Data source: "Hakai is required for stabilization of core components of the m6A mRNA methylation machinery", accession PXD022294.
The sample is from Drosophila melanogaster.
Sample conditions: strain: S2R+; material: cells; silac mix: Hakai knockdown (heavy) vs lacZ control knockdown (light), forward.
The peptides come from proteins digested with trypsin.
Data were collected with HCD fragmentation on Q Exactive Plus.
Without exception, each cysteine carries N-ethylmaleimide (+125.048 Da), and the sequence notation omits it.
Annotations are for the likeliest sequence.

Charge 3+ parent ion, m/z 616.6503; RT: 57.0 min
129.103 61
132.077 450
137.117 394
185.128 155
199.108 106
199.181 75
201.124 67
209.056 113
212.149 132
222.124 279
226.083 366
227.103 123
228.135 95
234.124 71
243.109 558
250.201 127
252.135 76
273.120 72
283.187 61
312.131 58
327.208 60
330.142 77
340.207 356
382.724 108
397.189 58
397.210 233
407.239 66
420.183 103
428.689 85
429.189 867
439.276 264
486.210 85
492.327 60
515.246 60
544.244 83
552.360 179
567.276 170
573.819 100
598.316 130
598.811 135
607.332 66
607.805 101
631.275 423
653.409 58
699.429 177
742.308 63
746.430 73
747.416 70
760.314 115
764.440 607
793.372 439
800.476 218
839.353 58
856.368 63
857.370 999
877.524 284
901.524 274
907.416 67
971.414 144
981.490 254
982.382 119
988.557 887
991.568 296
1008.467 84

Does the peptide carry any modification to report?
Yes, the peptide bears a heavy SILAC label on K2, oxidation on M13 and a heavy SILAC label on R16.

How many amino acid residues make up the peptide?
16 residues.

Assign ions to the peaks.
185.128,y1 +R(+10)
397.210,y3 +PD
199.108,y3(2+)
544.244,y4 +M(ox)
631.275,y5 +S
760.314,y6 +E
857.370,y7 +P
429.189,y7(2+)
971.414,y8 +N
486.210,y8(2+)
250.201,b2 +LK(+8)
492.327,b4 +LE
764.440,b7 +SGQ
382.724,b7(2+)
877.524,b8 +I
991.568,b9 +N
567.276,y5-CH4SO
742.308,y6-H2O
793.372,y7-CH4SO
839.353,y7-H2O
397.189,y7-CH4SO(2+)
420.183,y7-H2O(2+)
907.416,y8-CH4SO
746.430,b7-H2O
747.416,b7-NH3
273.120,int SGQ

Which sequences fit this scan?
LK(+8)LESGQINPESM(ox)PDR(+10)
ID confidence: firm, 99%

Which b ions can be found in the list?
b2, b4, b7, b8 and b9.